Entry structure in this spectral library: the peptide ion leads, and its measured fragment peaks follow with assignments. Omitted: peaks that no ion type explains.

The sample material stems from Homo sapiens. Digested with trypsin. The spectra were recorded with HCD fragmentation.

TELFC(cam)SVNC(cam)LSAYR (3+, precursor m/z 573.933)
120.081 25 Imm-F
133.043 15 Imm-C(cam)
136.076 21 Imm-Y
158.092 6 y(1)-NH3
173.128 21 internal-LS-CO
175.119 14 y(1)
201.124 19 internal-LS
203.103 22 a(2)
231.097 40 b(2)
233.164 5 internal-LF-CO
261.159 4 internal-LF
275.080 5 internal-NC(cam)
308.106 5 internal-FC(cam)
321.154 2 y(2)-NH3
338.181 11 y(2)
344.182 18 b(3)
409.219 18 y(3)
442.208 4 y(7)++
491.250 7 b(4)
496.251 100 y(4)
609.336 37 y(5)
651.279 6 b(5)
720.306 6 b(6)-H2O
738.317 5 b(6)
769.365 24 y(6)
866.385 9 y(7)-NH3
883.408 46 y(7)
982.477 4 y(8)
1069.507 6 y(9)
1111.452 4 b(9)
Chance of being right: 99%